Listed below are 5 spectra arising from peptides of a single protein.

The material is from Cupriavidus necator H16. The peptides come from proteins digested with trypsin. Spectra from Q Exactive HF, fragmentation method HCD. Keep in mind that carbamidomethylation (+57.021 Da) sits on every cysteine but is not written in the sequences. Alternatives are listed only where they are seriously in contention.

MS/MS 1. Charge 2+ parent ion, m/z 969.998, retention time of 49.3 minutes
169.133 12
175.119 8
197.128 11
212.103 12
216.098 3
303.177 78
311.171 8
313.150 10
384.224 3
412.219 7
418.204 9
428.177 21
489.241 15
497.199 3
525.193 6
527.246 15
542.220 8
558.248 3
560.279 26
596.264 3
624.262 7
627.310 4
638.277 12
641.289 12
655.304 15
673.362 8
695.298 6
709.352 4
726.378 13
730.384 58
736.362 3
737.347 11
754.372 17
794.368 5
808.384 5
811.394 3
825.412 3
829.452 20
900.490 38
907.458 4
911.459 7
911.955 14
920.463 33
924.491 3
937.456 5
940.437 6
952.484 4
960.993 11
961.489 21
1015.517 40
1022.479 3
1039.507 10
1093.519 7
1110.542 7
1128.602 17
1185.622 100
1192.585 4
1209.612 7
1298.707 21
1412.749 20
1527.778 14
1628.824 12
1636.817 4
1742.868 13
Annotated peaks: y(1) = 175.119, y(2) = 303.177, y(3) = 418.204, y(4) = 489.241, y(5) = 560.279, y(6) = 673.362, y(7) = 730.384, y(8) = 829.452, y(9) = 900.490, y(10) = 1015.517, y(11) = 1128.602, y(12) = 1185.622, y(13) = 1298.707, y(14) = 1412.749, y(15) = 1527.778, y(16) = 1628.824, y(17) = 1742.868, y(18)^2+ = 920.463, b(2) = 197.128, b(3) = 311.171, b(4) = 412.219, b(5) = 527.246, b(6) = 641.289, b(7) = 754.372, b(8) = 811.394, b(10) = 1039.507, b(11) = 1110.542, b(12) = 1209.612, b(17) = 1636.817, y(18)-18^2+ = 911.459, y(18)-17^2+ = 911.955, b(6)-17 = 624.262, b(7)-18 = 736.362, b(7)-17 = 737.347, b(8)-17 = 794.368, b(9)-17 = 907.458, b(10)-17 = 1022.479, b(11)-17 = 1093.519, b(12)-17 = 1192.585, a(2) = 169.133, a(4) = 384.224, a(7) = 726.378, p-18^2+ = 960.993, p-17^2+ = 961.489, internal-PN = 212.103, internal-NT = 216.098, internal-PNT = 313.150, internal-PNTD = 428.177, internal-PNTDN = 542.220, internal-PNTDNL = 655.304
Leading candidate: VPNTDNLGLDAVGLAADQR (confidence 99%)

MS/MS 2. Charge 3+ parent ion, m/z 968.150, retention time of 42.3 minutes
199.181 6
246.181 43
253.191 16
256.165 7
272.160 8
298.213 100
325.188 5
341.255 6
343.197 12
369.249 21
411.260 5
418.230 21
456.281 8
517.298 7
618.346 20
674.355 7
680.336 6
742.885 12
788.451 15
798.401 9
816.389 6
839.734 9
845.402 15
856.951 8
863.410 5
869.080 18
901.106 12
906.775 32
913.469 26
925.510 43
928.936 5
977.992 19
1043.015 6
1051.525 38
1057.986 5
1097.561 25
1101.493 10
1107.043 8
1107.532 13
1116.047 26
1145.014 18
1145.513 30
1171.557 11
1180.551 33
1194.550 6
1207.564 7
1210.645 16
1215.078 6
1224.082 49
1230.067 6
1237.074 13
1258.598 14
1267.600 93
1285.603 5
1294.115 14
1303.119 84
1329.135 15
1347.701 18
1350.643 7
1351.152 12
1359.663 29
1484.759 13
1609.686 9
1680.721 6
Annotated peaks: y(2) = 246.181, y(4) = 418.230, y(5) = 517.298, y(6) = 618.346, y(8) = 788.451, y(9) = 925.510, y(11) = 1097.561, y(12) = 1210.645, y(13) = 1347.701, y(13)^2+ = 674.355, y(14) = 1484.759, y(14)^2+ = 742.885, y(17)^2+ = 913.469, y(18)^2+ = 977.992, y(19)^2+ = 1051.525, y(20)^2+ = 1116.047, y(22)^2+ = 1224.082, y(23)^2+ = 1267.600, y(24)^2+ = 1303.119, y(24)^3+ = 869.080, y(25)^2+ = 1359.663, y(25)^3+ = 906.775, b(3) = 298.213, b(4) = 369.249, b(5) = 456.281, b(25)^2+ = 1329.135, y(3)-18 = 343.197, y(15)-17^2+ = 798.401, y(19)-17^2+ = 1043.015, y(20)-18^2+ = 1107.043, y(20)-17^2+ = 1107.532, y(21)-18^2+ = 1171.557, y(22)-18^2+ = 1215.078, y(23)-18^2+ = 1258.598, y(24)-18^2+ = 1294.115, y(25)-18^2+ = 1350.643, y(25)-17^2+ = 1351.152, a(4) = 341.255, internal-LAS = 272.160
Leading candidate: ALLASSEEFENVQHHLGDHGITVGDVK (confidence 99%)

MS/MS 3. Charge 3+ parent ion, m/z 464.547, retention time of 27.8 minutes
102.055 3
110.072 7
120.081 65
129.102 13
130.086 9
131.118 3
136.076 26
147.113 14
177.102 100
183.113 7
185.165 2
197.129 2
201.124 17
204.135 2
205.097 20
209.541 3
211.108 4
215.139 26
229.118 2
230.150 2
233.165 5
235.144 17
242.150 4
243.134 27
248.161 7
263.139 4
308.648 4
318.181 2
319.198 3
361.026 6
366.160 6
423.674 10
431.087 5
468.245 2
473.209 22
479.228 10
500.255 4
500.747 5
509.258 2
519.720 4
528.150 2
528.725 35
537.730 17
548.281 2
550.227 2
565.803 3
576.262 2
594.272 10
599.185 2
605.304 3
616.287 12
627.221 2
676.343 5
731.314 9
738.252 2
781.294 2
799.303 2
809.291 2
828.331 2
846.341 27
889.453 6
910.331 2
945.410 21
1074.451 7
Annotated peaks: y(1) = 147.113, y(2) = 248.161, y(3) = 319.198, y(4) = 479.228, y(5) = 616.287, y(5)^2+ = 308.648, y(6) = 731.314, y(6)^2+ = 366.160, y(7) = 846.341, y(7)^2+ = 423.674, y(8) = 945.410, y(8)^2+ = 473.209, y(9) = 1074.451, y(9)^2+ = 537.730, y(10)^2+ = 594.272, b(2) = 205.097, b(3) = 318.181, y(1)-18 = 129.102, y(1)-17 = 130.086, y(2)-18 = 230.150, y(7)-18 = 828.331, y(9)-18^2+ = 528.725, a(2) = 177.102, internal-EV-28 = 201.124, internal-EV-18 = 211.108, internal-IE-28 = 215.139, internal-EV = 229.118, internal-IE = 243.134, internal-DDHC = 528.150, immonium E = 102.055, immonium H = 110.072, immonium F = 120.081
Leading candidate: GFIEVDDHCATK (confidence 99%)
Another precursor seems to contribute: YVIQNVAHTYGK/3 at m/z 464.91, with y(2) = 204.135, b(2) = 263.139, y(4) = 468.245, y(5) = 605.304, y(6) = 676.343, y(8) = 889.453

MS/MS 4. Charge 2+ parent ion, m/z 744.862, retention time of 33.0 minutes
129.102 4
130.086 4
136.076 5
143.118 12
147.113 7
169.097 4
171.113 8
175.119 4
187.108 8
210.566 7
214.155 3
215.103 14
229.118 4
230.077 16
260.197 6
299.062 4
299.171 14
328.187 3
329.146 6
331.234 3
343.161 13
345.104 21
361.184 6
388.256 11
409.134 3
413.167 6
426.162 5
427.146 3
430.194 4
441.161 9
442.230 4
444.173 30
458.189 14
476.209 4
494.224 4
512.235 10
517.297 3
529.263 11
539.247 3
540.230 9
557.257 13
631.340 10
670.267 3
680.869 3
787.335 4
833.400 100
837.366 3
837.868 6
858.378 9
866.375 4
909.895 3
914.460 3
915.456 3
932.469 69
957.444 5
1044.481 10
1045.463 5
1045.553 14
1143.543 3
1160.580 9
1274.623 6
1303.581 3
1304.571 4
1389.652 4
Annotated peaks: y(1) = 147.113, y(2) = 260.197, y(3) = 331.234, y(4) = 388.256, y(5) = 517.297, y(6) = 631.340, y(8) = 833.400, y(9) = 932.469, y(10) = 1045.553, y(11) = 1160.580, y(12) = 1274.623, y(13) = 1389.652, b(2) = 215.103, b(3) = 329.146, b(4) = 444.173, b(5) = 557.257, b(8) = 858.378, y(1)-18 = 129.102, y(1)-17 = 130.086, y(9)-18 = 914.460, y(11)-17 = 1143.543, b(4)-18 = 426.162, b(4)-17 = 427.146, b(5)-18 = 539.247, b(5)-17 = 540.230, a(2) = 187.108, a(5) = 529.263, internal-DL = 229.118, internal-DN = 230.077, internal-DLV = 328.187, internal-NDL = 343.161, internal-DND = 345.104, internal-NDLV = 442.230, internal-DNDL = 458.189, y(9)-18 isotope = 915.456
Leading candidate: VDNDLVSDNEGALK (confidence 99%)

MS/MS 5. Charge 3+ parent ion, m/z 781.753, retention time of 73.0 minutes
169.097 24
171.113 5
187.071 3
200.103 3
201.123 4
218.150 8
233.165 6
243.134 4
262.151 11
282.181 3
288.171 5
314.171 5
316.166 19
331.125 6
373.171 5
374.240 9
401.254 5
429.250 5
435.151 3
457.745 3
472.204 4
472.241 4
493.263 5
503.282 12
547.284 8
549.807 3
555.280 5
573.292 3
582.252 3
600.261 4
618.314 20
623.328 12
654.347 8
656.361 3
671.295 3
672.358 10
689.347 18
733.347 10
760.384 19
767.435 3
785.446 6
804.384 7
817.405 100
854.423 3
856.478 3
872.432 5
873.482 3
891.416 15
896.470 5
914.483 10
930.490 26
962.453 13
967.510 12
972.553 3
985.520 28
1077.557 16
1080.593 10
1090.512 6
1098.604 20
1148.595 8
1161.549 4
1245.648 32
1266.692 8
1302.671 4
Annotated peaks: y(2) = 218.150, y(4) = 374.240, y(5) = 503.282, y(6) = 618.314, y(7) = 689.347, y(8) = 760.384, y(9) = 817.405, y(10) = 930.490, y(11) = 1077.557, y(12) = 1148.595, y(13) = 1245.648, y(13)^2+ = 623.328, b(2) = 171.113, b(4) = 373.171, b(5) = 472.241, b(6) = 573.292, b(7) = 672.358, b(8) = 785.446, b(9) = 914.483, b(10) = 985.520, b(11) = 1098.604, b(13) = 1266.692, y(2)-17 = 201.123, b(6)-18 = 555.280, b(7)-18 = 654.347, b(8)-18 = 767.435, b(9)-18 = 896.470, b(10)-18 = 967.510, b(11)-18 = 1080.593, internal-PA = 169.097, internal-AD = 187.071, internal-GAA = 200.103, internal-LE = 243.134, internal-ALP = 282.181, internal-LEA = 314.171, internal-PAF = 316.166, internal-LPAF = 429.250
Leading candidate: LGSDVTVLEALPAFLGAADEGVAK (confidence 99%)

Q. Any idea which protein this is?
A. Dihydrolipoyl dehydrogenase (odhL, P52992).

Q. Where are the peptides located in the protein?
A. ALLASSEEFENVQHHLGDHGITVGDVK (61-87), VDNDLVSDNEGALK (164-177), LGSDVTVLEALPAFLGAADEGVAK (204-227), VPNTDNLGLDAVGLAADQR (282-300), GFIEVDDHCATK (301-312).

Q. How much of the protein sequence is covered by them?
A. The coverage comes to 96 of 474 residues, or 20%.